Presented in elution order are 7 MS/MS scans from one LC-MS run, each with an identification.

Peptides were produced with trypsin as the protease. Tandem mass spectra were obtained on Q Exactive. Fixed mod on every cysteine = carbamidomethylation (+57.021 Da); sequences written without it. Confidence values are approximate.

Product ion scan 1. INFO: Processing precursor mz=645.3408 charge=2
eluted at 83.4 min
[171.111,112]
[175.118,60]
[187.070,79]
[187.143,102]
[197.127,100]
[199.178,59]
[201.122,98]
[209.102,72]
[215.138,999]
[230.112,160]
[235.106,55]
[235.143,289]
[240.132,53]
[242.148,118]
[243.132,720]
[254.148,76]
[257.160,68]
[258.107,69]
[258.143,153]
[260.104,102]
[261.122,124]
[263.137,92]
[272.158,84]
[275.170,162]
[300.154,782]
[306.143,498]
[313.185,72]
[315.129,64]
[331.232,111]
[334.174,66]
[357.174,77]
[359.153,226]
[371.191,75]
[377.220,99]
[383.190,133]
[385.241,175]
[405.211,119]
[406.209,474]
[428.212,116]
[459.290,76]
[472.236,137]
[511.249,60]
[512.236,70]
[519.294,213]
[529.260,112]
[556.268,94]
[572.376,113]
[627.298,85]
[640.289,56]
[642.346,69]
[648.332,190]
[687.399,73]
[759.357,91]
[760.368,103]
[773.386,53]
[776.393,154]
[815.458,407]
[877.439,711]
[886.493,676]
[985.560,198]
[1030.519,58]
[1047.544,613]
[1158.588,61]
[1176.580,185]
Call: IEGITQEIMQK
Conf.: 99%
Cleavages seen: 9 of 10
Assigned peaks:
[171.111,112] <GI internal>
[175.118,60] <?>
[187.070,79] <EG internal>
[187.143,102] <?>
[197.127,100] <?>
[199.178,59] <?>
[201.122,98] <?>
[209.102,72] <?>
[215.138,999] <a2>
[230.112,160] <TQ internal>
[235.106,55] <?>
[235.143,289] <?>
[240.132,53] <?>
[242.148,118] <?>
[243.132,720] <b2>
[254.148,76] <?>
[257.160,68] <y2-H2O>
[258.107,69] <QE internal>
[258.143,153] <y2-NH3>
[260.104,102] <MQ internal>
[261.122,124] <?>
[263.137,92] <?>
[272.158,84] <a3>
[275.170,162] <y2>
[300.154,782] <b3>
[306.143,498] <?>
[313.185,72] <?>
[315.129,64] <?>
[331.232,111] <?>
[334.174,66] <?>
[357.174,77] <?>
[359.153,226] <TQE internal>
[371.191,75] <QEI internal>
[377.220,99] <?>
[383.190,133] <?>
[385.241,175] <?>
[405.211,119] <?>
[406.209,474] <y3>
[428.212,116] <?>
[459.290,76] <?>
[472.236,137] <ITQE internal>
[511.249,60] <?>
[512.236,70] <?>
[519.294,213] <y4>
[529.260,112] <?>
[556.268,94] <?>
[572.376,113] <?>
[627.298,85] <?>
[640.289,56] <?>
[642.346,69] <b6>
[648.332,190] <y5>
[687.399,73] <?>
[759.357,91] <?>
[760.368,103] <?>
[773.386,53] <?>
[776.393,154] <y6>
[815.458,407] <?>
[877.439,711] <y7>
[886.493,676] <?>
[985.560,198] <?>
[1030.519,58] <y9-NH3>
[1047.544,613] <y9>
[1158.588,61] <?>
[1176.580,185] <y10>
Another precursor seems to contribute: AAYVAGADLQALK, charge 2, m/z 645.86; its peaks: 306.143 [b3]; 331.232 [y3]; 405.211 [b4]; 459.290 [y4]; 572.376 [y5]; 687.399 [y6]; 815.458 [y8]; 886.493 [y9]; 985.560 [y10]

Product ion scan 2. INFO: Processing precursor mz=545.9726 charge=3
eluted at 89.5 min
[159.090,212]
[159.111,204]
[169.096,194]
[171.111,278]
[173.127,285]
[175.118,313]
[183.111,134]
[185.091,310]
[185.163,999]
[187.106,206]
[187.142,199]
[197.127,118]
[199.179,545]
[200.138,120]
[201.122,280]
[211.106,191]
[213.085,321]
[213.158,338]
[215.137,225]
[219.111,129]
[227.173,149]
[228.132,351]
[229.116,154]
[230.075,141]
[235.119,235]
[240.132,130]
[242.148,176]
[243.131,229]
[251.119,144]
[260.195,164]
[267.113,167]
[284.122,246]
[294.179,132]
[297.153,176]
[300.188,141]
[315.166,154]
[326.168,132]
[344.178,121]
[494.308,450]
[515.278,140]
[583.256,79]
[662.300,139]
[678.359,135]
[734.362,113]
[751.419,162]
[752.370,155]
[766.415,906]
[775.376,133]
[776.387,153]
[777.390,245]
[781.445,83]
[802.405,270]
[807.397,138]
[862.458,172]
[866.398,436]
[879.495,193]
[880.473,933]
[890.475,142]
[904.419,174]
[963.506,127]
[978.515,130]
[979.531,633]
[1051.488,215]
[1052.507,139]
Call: VQSVLETIGNTPHIK
Conf.: 85%
Cleavages seen: 6 of 14
Assigned peaks:
[159.090,212] <?>
[159.111,204] <?>
[169.096,194] <?>
[171.111,278] <?>
[173.127,285] <?>
[175.118,313] <?>
[183.111,134] <?>
[185.091,310] <?>
[185.163,999] <?>
[187.106,206] <?>
[187.142,199] <?>
[197.127,118] <?>
[199.179,545] <?>
[200.138,120] <a2>
[201.122,280] <?>
[211.106,191] <b2-NH3>
[213.085,321] <?>
[213.158,338] <?>
[215.137,225] <?>
[219.111,129] <?>
[227.173,149] <?>
[228.132,351] <b2>
[229.116,154] <?>
[230.075,141] <?>
[235.119,235] <?>
[240.132,130] <?>
[242.148,176] <?>
[243.131,229] <?>
[251.119,144] <?>
[260.195,164] <y2>
[267.113,167] <?>
[284.122,246] <?>
[294.179,132] <?>
[297.153,176] <b3-H2O>
[300.188,141] <?>
[315.166,154] <b3>
[326.168,132] <?>
[344.178,121] <?>
[494.308,450] <y4>
[515.278,140] <?>
[583.256,79] <?>
[662.300,139] <?>
[678.359,135] <?>
[734.362,113] <?>
[751.419,162] <?>
[752.370,155] <?>
[766.415,906] <y7>
[775.376,133] <?>
[776.387,153] <?>
[777.390,245] <?>
[781.445,83] <?>
[802.405,270] <?>
[807.397,138] <?>
[862.458,172] <?>
[866.398,436] <?>
[879.495,193] <y8>
[880.473,933] <?>
[890.475,142] <?>
[904.419,174] <?>
[963.506,127] <?>
[978.515,130] <?>
[979.531,633] <?>
[1051.488,215] <?>
[1052.507,139] <?>

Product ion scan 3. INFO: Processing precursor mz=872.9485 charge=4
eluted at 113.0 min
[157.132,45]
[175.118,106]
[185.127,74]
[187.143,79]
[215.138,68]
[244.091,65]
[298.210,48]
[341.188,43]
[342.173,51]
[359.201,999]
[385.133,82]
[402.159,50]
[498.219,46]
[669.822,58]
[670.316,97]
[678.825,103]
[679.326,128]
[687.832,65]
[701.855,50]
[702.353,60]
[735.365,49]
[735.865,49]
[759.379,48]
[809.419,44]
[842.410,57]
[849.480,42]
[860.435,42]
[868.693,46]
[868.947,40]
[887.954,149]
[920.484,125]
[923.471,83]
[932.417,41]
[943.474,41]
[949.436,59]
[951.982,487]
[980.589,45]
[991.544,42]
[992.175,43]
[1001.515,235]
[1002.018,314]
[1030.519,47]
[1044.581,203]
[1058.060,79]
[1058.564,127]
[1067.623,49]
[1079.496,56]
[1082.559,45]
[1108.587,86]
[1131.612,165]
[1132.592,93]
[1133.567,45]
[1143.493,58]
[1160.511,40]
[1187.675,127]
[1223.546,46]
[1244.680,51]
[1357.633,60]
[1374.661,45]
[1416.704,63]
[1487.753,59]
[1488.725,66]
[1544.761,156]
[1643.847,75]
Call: QDSAIYRDPNLTLVGAGTTLGGRPDYALVDPSR
Conf.: 90%
Cleavages seen: 14 of 32
Assigned peaks:
[157.132,45] <AI-CO internal>
[175.118,106] <y1>
[185.127,74] <AI internal>
[187.143,79] <LT-CO internal>
[215.138,68] <LT internal>
[244.091,65] <b2>
[298.210,48] <?>
[341.188,43] <y3-H2O>
[342.173,51] <y3-NH3>
[359.201,999] <y3>
[385.133,82] <b4-NH3>
[402.159,50] <b4>
[498.219,46] <b5-NH3>
[669.822,58] <?>
[670.316,97] <?>
[678.825,103] <b12-H2O^2>
[679.326,128] <b12-NH3^2>
[687.832,65] <b12^2>
[701.855,50] <y13^2>
[702.353,60] <y13^2 13C>
[735.365,49] <b13-H2O^2>
[735.865,49] <b13-NH3^2>
[759.379,48] <?>
[809.419,44] <?>
[842.410,57] <?>
[849.480,42] <?>
[860.435,42] <?>
[868.693,46] <precursor-NH3^4>
[868.947,40] <precursor-NH3^4 13C>
[887.954,149] <y17^2>
[920.484,125] <y8>
[923.471,83] <y18^2>
[932.417,41] <b8-NH3>
[943.474,41] <y19-NH3^2>
[949.436,59] <b8>
[951.982,487] <y19^2>
[980.589,45] <?>
[991.544,42] <?>
[992.175,43] <y28^3>
[1001.515,235] <y20^2>
[1002.018,314] <y20^2 13C>
[1030.519,47] <?>
[1044.581,203] <?>
[1058.060,79] <y21^2>
[1058.564,127] <y21^2 13C>
[1067.623,49] <?>
[1079.496,56] <?>
[1082.559,45] <y31^3>
[1108.587,86] <y22^2>
[1131.612,165] <?>
[1132.592,93] <?>
[1133.567,45] <?>
[1143.493,58] <b10-NH3>
[1160.511,40] <?>
[1187.675,127] <?>
[1223.546,46] <?>
[1244.680,51] <?>
[1357.633,60] <b12-NH3>
[1374.661,45] <b12>
[1416.704,63] <?>
[1487.753,59] <b13>
[1488.725,66] <?>
[1544.761,156] <?>
[1643.847,75] <b15>

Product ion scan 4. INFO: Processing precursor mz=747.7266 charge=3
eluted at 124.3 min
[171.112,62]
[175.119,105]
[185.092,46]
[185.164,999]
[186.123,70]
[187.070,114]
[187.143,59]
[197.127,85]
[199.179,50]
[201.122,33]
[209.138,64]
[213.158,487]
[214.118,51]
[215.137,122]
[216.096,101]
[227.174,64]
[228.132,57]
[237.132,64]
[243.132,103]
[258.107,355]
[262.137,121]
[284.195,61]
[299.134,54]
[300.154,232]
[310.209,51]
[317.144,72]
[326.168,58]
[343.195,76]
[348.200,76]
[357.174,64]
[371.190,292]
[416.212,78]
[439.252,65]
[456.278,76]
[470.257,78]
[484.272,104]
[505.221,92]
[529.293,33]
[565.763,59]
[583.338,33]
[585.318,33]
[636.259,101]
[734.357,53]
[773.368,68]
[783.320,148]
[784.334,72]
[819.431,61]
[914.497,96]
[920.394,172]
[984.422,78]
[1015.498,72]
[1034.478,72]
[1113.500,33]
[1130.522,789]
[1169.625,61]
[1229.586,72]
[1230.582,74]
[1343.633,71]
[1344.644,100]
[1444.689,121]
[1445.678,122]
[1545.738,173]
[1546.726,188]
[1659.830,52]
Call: IVAGELLTTNVPIHFMNEDK
Conf.: 99%
Cleavages seen: 14 of 19
Assigned peaks:
[171.112,62] <VA internal>
[175.119,105] <?>
[185.092,46] <?>
[185.164,999] <a2>
[186.123,70] <NV-CO internal>
[187.070,114] <GE internal>
[187.143,59] <LT-CO internal>
[197.127,85] <VP internal>
[199.179,50] <LL-CO internal>
[201.122,33] <?>
[209.138,64] <?>
[213.158,487] <b2>
[214.118,51] <NV internal>
[215.137,122] <LT internal>
[216.096,101] <TN internal>
[227.174,64] <LL internal>
[228.132,57] <VAG internal>
[237.132,64] <?>
[243.132,103] <EL internal>
[258.107,355] <AGE internal>
[262.137,121] <y2>
[284.195,61] <b3>
[299.134,54] <TTN-H2O internal>
[300.154,232] <GEL internal>
[310.209,51] <VPI internal>
[317.144,72] <TTN internal>
[326.168,58] <?>
[343.195,76] <?>
[348.200,76] <PIH internal>
[357.174,64] <VAGE internal>
[371.190,292] <AGEL internal>
[416.212,78] <TTNV internal>
[439.252,65] <?>
[456.278,76] <?>
[470.257,78] <b5>
[484.272,104] <?>
[505.221,92] <y4>
[529.293,33] <?>
[565.763,59] <y9^2>
[583.338,33] <b6>
[585.318,33] <?>
[636.259,101] <y5>
[734.357,53] <?>
[773.368,68] <y13^2>
[783.320,148] <y6>
[784.334,72] <?>
[819.431,61] <?>
[914.497,96] <?>
[920.394,172] <y7>
[984.422,78] <?>
[1015.498,72] <?>
[1034.478,72] <?>
[1113.500,33] <y9-NH3>
[1130.522,789] <y9>
[1169.625,61] <?>
[1229.586,72] <y10>
[1230.582,74] <y10 13C>
[1343.633,71] <y11>
[1344.644,100] <y11 13C>
[1444.689,121] <y12>
[1445.678,122] <?>
[1545.738,173] <y13>
[1546.726,188] <?>
[1659.830,52] <?>

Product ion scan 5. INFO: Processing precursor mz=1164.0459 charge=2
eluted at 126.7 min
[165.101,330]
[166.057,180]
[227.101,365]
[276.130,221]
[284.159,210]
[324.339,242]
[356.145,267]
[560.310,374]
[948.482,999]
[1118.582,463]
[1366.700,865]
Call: FQPEENTDTFGLTTWTLNGR
Conf.: 90%
Cleavages seen: 5 of 19
Assigned peaks:
[165.101,330] <?>
[166.057,180] <?>
[227.101,365] <PE internal>
[276.130,221] <b2>
[284.159,210] <?>
[324.339,242] <?>
[356.145,267] <PEE internal>
[560.310,374] <y5>
[948.482,999] <y8>
[1118.582,463] <y10>
[1366.700,865] <y12>

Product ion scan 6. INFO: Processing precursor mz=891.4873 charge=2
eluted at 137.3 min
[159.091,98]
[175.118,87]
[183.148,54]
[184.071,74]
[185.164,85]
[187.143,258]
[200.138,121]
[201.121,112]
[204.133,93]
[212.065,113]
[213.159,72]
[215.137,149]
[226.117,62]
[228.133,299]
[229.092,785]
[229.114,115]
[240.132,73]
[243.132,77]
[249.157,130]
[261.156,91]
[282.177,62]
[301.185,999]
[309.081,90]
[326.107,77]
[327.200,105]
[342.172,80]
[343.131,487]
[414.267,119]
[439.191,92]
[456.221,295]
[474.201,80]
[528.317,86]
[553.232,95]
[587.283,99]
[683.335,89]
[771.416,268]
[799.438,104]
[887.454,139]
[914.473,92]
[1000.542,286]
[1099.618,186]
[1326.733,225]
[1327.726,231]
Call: NNNINLVIMDINLPGK
Conf.: 90%
Cleavages seen: 10 of 15
Assigned peaks:
[159.091,98] <?>
[175.118,87] <?>
[183.148,54] <?>
[184.071,74] <?>
[185.164,85] <LV-CO internal>
[187.143,258] <?>
[200.138,121] <NI-CO internal>
[201.121,112] <?>
[204.133,93] <y2>
[212.065,113] <b2-NH3>
[213.159,72] <LV internal>
[215.137,149] <?>
[226.117,62] <?>
[228.133,299] <NI internal>
[229.092,785] <b2>
[229.114,115] <?>
[240.132,73] <?>
[243.132,77] <?>
[249.157,130] <?>
[261.156,91] <?>
[282.177,62] <?>
[301.185,999] <y3>
[309.081,90] <?>
[326.107,77] <b3-NH3>
[327.200,105] <NLV internal>
[342.172,80] <NNI internal>
[343.131,487] <b3>
[414.267,119] <y4>
[439.191,92] <b4-NH3>
[456.221,295] <b4>
[474.201,80] <MDIN internal>
[528.317,86] <y5>
[553.232,95] <b5-NH3>
[587.283,99] <?>
[683.335,89] <b6>
[771.416,268] <?>
[799.438,104] <?>
[887.454,139] <y8>
[914.473,92] <?>
[1000.542,286] <y9>
[1099.618,186] <y10>
[1326.733,225] <y12>
[1327.726,231] <y12 13C>

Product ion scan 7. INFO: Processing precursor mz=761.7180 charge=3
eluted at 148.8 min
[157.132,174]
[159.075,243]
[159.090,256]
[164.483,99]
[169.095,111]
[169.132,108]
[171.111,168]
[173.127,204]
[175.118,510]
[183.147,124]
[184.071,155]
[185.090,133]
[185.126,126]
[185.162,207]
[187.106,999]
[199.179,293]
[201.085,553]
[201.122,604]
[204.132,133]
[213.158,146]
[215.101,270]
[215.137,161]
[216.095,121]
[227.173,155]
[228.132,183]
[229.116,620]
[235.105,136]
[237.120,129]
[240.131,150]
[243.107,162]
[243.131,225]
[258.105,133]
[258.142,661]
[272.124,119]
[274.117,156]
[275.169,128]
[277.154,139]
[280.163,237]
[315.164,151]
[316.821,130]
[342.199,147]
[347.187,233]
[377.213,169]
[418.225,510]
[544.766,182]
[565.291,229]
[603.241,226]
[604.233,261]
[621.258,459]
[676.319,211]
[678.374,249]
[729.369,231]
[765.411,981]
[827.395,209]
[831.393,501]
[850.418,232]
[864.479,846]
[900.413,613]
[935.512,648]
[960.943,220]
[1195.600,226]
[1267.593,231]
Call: QNQYSPLSVAEMAVSLFAAEK
Conf.: 99%
Cleavages seen: 11 of 20
Assigned peaks:
[157.132,174] <?>
[159.075,243] <?>
[159.090,256] <?>
[164.483,99] <?>
[169.095,111] <?>
[169.132,108] <?>
[171.111,168] <?>
[173.127,204] <?>
[175.118,510] <?>
[183.147,124] <?>
[184.071,155] <?>
[185.090,133] <?>
[185.126,126] <?>
[185.162,207] <?>
[187.106,999] <?>
[199.179,293] <?>
[201.085,553] <?>
[201.122,604] <?>
[204.132,133] <?>
[213.158,146] <?>
[215.101,270] <?>
[215.137,161] <?>
[216.095,121] <?>
[227.173,155] <?>
[228.132,183] <?>
[229.116,620] <?>
[235.105,136] <?>
[237.120,129] <?>
[240.131,150] <?>
[243.107,162] <b2>
[243.131,225] <?>
[258.105,133] <?>
[258.142,661] <y2-H2O>
[272.124,119] <AAE internal>
[274.117,156] <?>
[275.169,128] <?>
[277.154,139] <?>
[280.163,237] <?>
[315.164,151] <?>
[316.821,130] <?>
[342.199,147] <?>
[347.187,233] <y3>
[377.213,169] <?>
[418.225,510] <y4>
[544.766,182] <?>
[565.291,229] <y5>
[603.241,226] <b5-H2O>
[604.233,261] <b5-NH3>
[621.258,459] <b5>
[676.319,211] <?>
[678.374,249] <y6>
[729.369,231] <?>
[765.411,981] <y7>
[827.395,209] <?>
[831.393,501] <b7>
[850.418,232] <?>
[864.479,846] <y8>
[900.413,613] <b8-H2O>
[935.512,648] <y9>
[960.943,220] <?>
[1195.600,226] <y11>
[1267.593,231] <?>